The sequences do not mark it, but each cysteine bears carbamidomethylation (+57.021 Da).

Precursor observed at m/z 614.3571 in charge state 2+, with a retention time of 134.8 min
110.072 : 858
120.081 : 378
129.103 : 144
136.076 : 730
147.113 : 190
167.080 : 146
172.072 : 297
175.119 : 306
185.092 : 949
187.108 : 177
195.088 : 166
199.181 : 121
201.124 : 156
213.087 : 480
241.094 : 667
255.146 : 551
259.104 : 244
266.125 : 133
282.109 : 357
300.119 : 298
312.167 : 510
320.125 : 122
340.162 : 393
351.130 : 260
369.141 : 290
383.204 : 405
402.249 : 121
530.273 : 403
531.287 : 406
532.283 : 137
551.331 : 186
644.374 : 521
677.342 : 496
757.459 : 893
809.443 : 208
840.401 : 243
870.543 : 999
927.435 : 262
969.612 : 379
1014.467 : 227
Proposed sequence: NGSVILLENLR (99%)
Formula: C53H94N16O17; Precursor error: +1.1 ppm; Cleavages seen: 8 of 10; Protein: Phosphoglycerate kinase (PGK, P51903); Protein positions: 113-123; Termini: one end was not made by the enzyme; Order taken from the database: N1-G2, N9-L10
Ion assignments:
y1	175.119
y3	402.249
y4	531.287
y5	644.374
y6	757.459
y7	870.543
y8	969.612
b2	172.072
b3	259.104
b3-H2O	241.094
b4-H2O	340.162
b8-NH3	809.443

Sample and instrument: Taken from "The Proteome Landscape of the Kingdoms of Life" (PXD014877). Sample conditions: organism: Gallus gallus; fraction: high-pH fraction 7. Digestion of the proteins employed trypsin. Tandem mass spectra were obtained on Q Exactive by means of HCD fragmentation.